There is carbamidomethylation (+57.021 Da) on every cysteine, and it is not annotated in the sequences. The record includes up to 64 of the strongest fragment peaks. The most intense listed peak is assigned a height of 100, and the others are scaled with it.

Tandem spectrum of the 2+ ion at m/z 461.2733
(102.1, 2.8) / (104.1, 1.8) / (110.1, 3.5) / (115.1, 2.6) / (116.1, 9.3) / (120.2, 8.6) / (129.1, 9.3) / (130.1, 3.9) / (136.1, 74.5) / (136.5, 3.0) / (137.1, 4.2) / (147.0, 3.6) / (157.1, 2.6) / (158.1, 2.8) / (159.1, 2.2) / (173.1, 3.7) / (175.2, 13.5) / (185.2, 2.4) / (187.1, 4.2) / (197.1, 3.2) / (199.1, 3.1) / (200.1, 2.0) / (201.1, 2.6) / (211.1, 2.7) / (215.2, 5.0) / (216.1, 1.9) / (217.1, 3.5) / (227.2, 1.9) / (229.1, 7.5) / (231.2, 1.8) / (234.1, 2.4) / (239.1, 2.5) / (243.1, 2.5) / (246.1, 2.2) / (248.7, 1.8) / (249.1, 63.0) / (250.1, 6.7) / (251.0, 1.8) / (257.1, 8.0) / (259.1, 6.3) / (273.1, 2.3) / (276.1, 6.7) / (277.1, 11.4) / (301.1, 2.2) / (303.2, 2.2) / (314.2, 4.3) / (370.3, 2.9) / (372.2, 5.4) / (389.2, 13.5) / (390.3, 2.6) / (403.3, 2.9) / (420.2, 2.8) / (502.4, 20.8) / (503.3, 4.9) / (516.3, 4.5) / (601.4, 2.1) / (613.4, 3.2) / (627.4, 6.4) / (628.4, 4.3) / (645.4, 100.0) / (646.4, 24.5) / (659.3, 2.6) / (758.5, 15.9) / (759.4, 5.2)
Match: YIE[Methyl]LLTR (confidence 0.90)
Modifications: methylation on E3
Theoretical neutral mass: 920.5331 Da
Precursor error: -1.2 ppm
Share of listed intensity explained: 50%
Bonds covered: 6 of 6
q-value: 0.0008
Species: Homo sapiens
Ion assignments:
mz,ion
645.4,y5
249.1,a2
502.4,y4
758.5,y6
175.2,y1
389.2,y3
277.1,b2
276.1,y2
627.4,y5-H2O
372.2,y3-NH3
759.4,y6 iso1
503.3,y4 iso1
158.1,y1-NH3
420.2,b3
390.3,y3 iso1

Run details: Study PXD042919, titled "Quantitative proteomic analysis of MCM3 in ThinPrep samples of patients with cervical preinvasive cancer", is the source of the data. The sample comes from Homo sapiens. Pilot clinical proteomics study testing whether proteins measured in residual ThinPrep cervical cytology samples (notably MCM3 and EVPL) can discriminate women with no lesion (NILM), ASC-US and low-grade lesion or worse (≥LSIL). These runs are the label-free DDA shotgun analyses of individual patient ThinPrep samples, measured in monthly batches on two Orbitrap instruments; targeted PRM was used for quantification. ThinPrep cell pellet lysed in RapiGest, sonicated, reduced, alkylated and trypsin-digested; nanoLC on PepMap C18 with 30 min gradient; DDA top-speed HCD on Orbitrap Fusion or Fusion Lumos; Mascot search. Sample details: material: cervical cytology cells (ThinPrep liquid-based sample); method: Orbitrap Fusion, DDA. Protein digestion was performed with trypsin. The fragment scans are low resolution (about ±0.5 m/z).